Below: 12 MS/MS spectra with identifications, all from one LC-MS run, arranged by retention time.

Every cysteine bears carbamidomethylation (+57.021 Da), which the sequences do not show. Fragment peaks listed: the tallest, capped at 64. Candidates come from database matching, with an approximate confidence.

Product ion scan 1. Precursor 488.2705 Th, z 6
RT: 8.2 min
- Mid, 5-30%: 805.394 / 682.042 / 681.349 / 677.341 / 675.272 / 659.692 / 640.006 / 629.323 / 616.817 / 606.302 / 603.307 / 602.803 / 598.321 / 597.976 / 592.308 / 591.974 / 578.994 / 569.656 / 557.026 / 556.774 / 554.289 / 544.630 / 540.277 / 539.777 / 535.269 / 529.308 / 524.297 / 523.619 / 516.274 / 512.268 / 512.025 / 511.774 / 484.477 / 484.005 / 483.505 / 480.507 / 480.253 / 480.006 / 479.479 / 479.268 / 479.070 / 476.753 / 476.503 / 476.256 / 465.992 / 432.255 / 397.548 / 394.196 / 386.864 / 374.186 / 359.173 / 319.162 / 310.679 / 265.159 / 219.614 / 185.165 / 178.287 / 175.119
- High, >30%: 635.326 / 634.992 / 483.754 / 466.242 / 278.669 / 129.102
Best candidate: RGHSAQIAKPIRPGQHPAASPTHPGTVR [strong, 90%]
Ion assignments: y1 (175.119), b4++ (219.614), y5++ (265.159), b6++ (319.162), y12+++ (397.548), y4 (432.255), y9++ (476.256), y10++ (511.774), y5 (529.308), b16+++ (578.994)

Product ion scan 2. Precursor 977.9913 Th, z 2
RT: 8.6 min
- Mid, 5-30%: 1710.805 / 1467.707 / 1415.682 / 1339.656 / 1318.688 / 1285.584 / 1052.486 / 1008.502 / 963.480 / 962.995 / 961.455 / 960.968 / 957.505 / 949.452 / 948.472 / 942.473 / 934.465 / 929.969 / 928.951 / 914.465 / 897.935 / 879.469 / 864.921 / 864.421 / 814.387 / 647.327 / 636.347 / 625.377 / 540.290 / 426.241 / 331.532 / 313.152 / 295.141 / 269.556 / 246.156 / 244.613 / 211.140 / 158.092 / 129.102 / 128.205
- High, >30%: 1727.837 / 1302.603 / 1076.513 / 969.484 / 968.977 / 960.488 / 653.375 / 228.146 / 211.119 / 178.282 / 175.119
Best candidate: ARPSQLPEQSSSAQQNAR [very strong, 99%]
Ion assignments: y1-NH3 (158.092), y1 (175.119), b2-NH3 (211.119), b2 (228.146), y2 (246.156), int(PSQ-H2O) (295.141), int(PSQ) (313.152), b5 (540.290), a6 (625.377), b6-NH3 (636.347), b6 (653.375), y16++ (864.421), y16++ M+1 (864.921), b8 (879.469), y17++ (942.473), prec-H2O++ (968.977), prec-NH3++ (969.484), y10 (1076.513), y12-NH3 (1285.584), y12 (1302.603), b13 (1339.656), y13 (1415.682), b14 (1467.707), y16-NH3 (1710.805), y16 (1727.837)

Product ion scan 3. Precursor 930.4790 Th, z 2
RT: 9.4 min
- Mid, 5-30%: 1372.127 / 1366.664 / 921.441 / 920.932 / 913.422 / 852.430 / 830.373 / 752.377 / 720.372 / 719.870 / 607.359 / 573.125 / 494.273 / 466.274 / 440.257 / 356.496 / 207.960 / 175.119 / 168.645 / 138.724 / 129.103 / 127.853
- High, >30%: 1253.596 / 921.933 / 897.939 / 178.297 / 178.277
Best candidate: GISVHISNAEPKHNSNR [strong, 90%]
Ion assignments: y1 (175.119), b5 (494.273), b6 (607.359), y13++ (752.377), y11 (1253.596), y12 (1366.664)

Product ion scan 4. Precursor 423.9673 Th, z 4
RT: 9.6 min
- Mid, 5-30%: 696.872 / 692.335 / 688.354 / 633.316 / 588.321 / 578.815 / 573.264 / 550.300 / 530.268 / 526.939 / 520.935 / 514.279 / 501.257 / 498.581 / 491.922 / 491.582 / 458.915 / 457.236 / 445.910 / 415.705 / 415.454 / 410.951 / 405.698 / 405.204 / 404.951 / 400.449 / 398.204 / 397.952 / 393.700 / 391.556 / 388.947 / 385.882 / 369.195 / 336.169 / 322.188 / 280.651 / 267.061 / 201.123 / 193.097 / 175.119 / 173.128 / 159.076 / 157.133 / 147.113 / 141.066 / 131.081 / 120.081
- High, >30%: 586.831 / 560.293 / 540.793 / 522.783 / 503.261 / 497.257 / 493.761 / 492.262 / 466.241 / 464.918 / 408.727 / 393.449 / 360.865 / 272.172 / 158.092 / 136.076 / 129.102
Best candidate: NADGYKLDKQHTFR [very strong, 99%]
Ion assignments: imm(F) (120.081), imm(Y) (136.076), a2 (158.092), y1 (175.119), y4++ (280.651), y2 (322.188), y5-NH3++ (336.169), y9+++ (391.556), y6++ (408.727), y10+++ (445.910), y7-H2O++ (457.236), y11+++ (464.918), y7++ (466.241), y8++ (522.783), y13+++ (526.939), y4 (560.293), y9++ (586.831), y5 (688.354), y11++ (696.872)

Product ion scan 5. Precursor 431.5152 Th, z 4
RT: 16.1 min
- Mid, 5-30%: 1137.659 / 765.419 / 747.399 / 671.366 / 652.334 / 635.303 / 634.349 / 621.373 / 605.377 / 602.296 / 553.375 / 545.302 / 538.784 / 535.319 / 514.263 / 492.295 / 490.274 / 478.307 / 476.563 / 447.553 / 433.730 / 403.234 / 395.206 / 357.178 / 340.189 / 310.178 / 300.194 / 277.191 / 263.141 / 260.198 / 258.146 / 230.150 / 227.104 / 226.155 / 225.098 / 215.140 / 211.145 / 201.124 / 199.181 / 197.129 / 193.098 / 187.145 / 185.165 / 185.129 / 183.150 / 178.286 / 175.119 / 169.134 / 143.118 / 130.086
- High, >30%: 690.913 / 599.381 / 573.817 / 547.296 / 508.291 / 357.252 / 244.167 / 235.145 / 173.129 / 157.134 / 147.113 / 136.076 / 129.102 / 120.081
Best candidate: ITKPTIDEKIQLVPK [strong, 90%]
Ion assignments: y1-H2O (129.102), y1-NH3 (130.086), y1 (147.113), a2 (187.145), b2-H2O (197.129), b2 (215.140), y2-H2O (226.155), y2 (244.167), y9++ (535.319), b12++ (690.913)

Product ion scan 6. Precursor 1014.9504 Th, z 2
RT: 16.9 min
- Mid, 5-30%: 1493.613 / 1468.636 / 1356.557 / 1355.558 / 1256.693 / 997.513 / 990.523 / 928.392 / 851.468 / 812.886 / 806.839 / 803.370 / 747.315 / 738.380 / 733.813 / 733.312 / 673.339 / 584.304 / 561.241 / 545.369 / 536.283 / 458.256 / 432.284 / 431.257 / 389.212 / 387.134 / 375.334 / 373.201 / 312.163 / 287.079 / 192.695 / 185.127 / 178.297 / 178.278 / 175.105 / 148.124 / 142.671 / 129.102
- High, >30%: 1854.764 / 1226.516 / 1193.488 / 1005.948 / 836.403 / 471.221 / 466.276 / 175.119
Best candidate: MGSERLEGSMDYHFVDR [very strong, 99%]
Ion assignments: y1 (175.119), b4-H2O (387.134), y3 (389.212), y4 (536.283), b5 (561.241), y5 (673.339), b13++ (747.315), b7 (803.370), y13++ (812.886), y6 (836.403), prec-H2O++ (1005.948), b11 (1193.488), y10 (1226.516), y11 (1355.558), b12 (1356.557), y12 (1468.636), b13 (1493.613), b16 (1854.764)

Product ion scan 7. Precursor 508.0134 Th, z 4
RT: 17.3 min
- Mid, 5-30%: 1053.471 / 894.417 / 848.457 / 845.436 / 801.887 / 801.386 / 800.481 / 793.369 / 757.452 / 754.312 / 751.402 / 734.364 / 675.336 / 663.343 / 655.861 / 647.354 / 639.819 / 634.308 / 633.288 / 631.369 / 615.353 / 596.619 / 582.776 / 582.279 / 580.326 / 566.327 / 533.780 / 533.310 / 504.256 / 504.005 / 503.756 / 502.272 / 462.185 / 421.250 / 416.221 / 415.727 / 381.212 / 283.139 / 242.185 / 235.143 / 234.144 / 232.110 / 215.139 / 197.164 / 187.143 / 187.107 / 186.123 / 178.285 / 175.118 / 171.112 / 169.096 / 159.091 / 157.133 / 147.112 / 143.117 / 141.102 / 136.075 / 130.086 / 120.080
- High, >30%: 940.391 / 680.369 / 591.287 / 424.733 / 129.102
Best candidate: KLEGGQQVGM(+15.99)HSRGTQTAK [strong, 90%]
Ion assignments: y1-H2O (129.102), y1-NH3 (130.086), y1 (147.112), b2 (242.185), y7++ (381.212), y8-H2O++ (415.727), y8-NH3++ (416.221), y8++ (424.733), prec-NH3++++ (503.756), prec-NH3++++ M+1 (504.005), prec-NH3++++ M+2 (504.256), b11-H2O++ (582.279), b11-NH3++ (582.776), b11++ (591.287), y17+++ (596.619), y18+++ (634.308), y15++ (801.386), y15++ M+1 (801.887), y8 (848.457), y17++ (894.417)

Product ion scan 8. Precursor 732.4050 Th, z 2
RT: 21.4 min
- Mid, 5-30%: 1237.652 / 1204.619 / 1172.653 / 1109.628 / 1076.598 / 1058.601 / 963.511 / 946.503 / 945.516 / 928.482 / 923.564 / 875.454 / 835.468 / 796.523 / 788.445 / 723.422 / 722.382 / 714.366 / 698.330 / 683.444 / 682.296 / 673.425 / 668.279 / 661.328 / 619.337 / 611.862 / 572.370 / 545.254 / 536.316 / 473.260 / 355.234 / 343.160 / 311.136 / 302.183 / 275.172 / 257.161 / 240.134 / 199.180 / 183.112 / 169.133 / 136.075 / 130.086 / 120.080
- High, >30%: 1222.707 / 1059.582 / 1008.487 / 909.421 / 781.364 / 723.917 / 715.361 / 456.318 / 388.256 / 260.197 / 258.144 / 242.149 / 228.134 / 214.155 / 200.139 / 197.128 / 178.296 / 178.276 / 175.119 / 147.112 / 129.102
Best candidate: NIDMGHIQVPVIK [very strong, 99%]
Ion assignments: y1-H2O (129.102), y1-NH3 (130.086), y1 (147.112), a2 (200.139), b2 (228.134), y2 (260.197), b3 (343.160), y4 (456.318), b6 (668.279), y6 (683.444), b7 (781.364), y7 (796.523), b8 (909.421), b9 (1008.487), b11 (1204.619)

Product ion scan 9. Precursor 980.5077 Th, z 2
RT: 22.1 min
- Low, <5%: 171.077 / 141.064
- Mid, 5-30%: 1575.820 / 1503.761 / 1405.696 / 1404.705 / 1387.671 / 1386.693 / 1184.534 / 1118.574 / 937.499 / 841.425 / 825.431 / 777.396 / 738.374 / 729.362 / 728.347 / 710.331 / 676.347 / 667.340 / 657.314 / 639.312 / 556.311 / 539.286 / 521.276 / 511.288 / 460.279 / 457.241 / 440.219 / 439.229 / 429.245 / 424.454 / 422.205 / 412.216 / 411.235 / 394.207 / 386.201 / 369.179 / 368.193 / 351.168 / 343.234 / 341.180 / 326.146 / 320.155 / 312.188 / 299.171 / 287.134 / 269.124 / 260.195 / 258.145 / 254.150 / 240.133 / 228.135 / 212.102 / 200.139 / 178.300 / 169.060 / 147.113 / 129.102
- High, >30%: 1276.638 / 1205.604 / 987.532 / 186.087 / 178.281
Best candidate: ANLSAVQASMPLTSEEALK [very strong, 98%]
Ion assignments: y1-H2O (129.102), y1 (147.113), b2-NH3 (169.060), b2 (186.087), int(NL-CO) (200.139), int(NL) (228.135), int(SAV-H2O) (240.133), int(SAV) (258.145), y2 (260.195), int(QAS-H2O) (269.124), int(QAS) (287.134), b3 (299.171), int(PLT) (312.188), b4-H2O (368.193), b4-NH3 (369.179), b4 (386.201), a5 (429.245), b5-H2O (439.229), b5-NH3 (440.219), b5 (457.241), y4 (460.279), b6-NH3 (539.286), b6 (556.311), b7-NH3 (667.340), y6 (676.347), b8-NH3 (738.374), y7 (777.396), y9 (987.532), y10 (1118.574), y11 (1205.604), y12 (1276.638), y13-H2O (1386.693), y13-NH3 (1387.671), y13 (1404.705), y13 M+1 (1405.696), y14 (1503.761)

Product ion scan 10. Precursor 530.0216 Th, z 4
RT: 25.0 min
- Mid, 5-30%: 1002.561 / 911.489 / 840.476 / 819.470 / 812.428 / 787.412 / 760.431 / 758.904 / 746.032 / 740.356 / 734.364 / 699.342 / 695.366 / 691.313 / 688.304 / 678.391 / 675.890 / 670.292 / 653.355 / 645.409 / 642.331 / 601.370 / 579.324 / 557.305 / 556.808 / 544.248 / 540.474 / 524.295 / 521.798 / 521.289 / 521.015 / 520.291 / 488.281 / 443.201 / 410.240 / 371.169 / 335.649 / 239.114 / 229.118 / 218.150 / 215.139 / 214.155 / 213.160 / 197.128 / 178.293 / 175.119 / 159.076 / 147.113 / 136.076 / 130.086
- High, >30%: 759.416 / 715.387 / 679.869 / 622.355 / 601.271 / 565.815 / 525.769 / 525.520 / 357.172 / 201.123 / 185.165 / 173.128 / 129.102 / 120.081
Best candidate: GGRGDTGSADIQDLEKWLAK [very strong, 99%]
Ion assignments: y1-H2O (129.102), y1-NH3 (130.086), y1 (147.113), int(TG) (159.076), y2-NH3 (201.123), y2 (218.150), int(DI) (229.118), b8-H2O++ (335.649), b9-H2O++ (371.169), b5 (443.201), prec-H2O++++ (525.520), prec-NH3++++ (525.769), b6 (544.248), y9-H2O++ (556.808), y9-NH3++ (557.305), y9++ (565.815), b7 (601.271), y10++ (622.355), y5 (645.409), b8-H2O (670.292), y11++ (679.869), b8 (688.304), y12++ (715.387), y13++ (758.904), y14++ (787.412), y8 (1002.561)

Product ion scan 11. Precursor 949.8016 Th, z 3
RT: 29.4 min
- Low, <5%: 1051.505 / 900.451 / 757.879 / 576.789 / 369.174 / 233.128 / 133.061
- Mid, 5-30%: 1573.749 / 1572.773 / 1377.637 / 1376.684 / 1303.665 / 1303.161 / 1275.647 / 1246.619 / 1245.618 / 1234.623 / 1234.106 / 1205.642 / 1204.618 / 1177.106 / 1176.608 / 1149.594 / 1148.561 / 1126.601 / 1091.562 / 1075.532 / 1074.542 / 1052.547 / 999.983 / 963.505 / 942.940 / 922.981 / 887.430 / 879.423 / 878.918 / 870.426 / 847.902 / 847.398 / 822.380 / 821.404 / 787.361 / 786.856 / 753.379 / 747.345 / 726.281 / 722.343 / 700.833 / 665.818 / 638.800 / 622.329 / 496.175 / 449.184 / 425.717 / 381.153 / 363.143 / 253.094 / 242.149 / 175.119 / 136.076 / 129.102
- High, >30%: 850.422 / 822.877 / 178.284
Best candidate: DQHDTFFLRDPAEALQLPMGYVQR [very strong, 99%]
Ion assignments: imm(Y) (136.076), y1 (175.119), int(LQ) (242.149), int(HD) (253.094), b3-H2O (363.143), int(PAEA) (369.174), b3 (381.153), y7++ (425.717), int(PMGY) (449.184), b4 (496.175), y5 (622.329), b12++ (722.343), b6-H2O (726.281), y6 (753.379), b13++ (786.856), b13++ M+1 (787.361), b14++ (822.380), b14++ M+1 (822.877), y7 (850.422), b15++ (878.918), b15++ M+1 (879.423), b16++ (942.940), y8 (963.505), y18++ (1052.547), y9-NH3 (1074.542), y9 (1091.562), y20++ (1176.608), y20++ M+1 (1177.106), y21++ (1234.106)

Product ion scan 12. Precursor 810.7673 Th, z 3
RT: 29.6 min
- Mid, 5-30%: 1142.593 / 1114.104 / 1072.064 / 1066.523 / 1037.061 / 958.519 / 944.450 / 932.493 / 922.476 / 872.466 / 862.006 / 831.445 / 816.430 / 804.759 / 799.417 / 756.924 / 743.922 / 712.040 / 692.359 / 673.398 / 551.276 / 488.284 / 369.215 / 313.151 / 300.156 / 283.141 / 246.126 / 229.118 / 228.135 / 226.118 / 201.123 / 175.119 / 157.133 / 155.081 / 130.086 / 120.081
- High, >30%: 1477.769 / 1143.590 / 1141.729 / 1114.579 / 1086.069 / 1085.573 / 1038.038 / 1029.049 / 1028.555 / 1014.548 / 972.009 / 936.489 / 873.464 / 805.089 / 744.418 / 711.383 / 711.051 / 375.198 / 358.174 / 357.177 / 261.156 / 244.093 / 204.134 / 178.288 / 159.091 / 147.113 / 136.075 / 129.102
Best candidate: LADLMERDRLLLATMEALNGGK [strong, 90%]
Ion assignments: y1-H2O (129.102), y1-NH3 (130.086), y1 (147.113), a2 (157.133), y2 (204.134), y3 (261.156), b3 (300.156), y4-NH3 (358.174), y4 (375.198), y5 (488.284), y19+++ (711.051), y19+++ M+1 (711.383), y14++ (743.922), prec-H2O+++ (804.759), prec-NH3+++ (805.089), b16++ (936.489), b8 (944.450), b17++ (972.009), b18++ (1028.555), b18++ M+1 (1029.049), b19++ (1085.573), b19++ M+1 (1086.069), y20-H2O++ (1114.579), b21++ (1142.593)

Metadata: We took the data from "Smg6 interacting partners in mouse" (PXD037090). The sample derives from Mus musculus. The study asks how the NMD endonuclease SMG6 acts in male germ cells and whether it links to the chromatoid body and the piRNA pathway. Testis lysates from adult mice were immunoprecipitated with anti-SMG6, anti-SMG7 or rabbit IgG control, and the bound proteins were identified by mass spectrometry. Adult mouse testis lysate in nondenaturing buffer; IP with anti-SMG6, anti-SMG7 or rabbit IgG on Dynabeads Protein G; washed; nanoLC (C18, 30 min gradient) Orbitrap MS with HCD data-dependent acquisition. Experimental condition: material: chromatoid body from testis; genotype: Smg6 germ-cell conditional knockout (Ngn3-Cre); extract: DDX4 immunoprecipitation (chromatoid body isolation). enzyme=trypsin. MS2 spectra: HCD, acquired on LTQ Orbitrap Elite.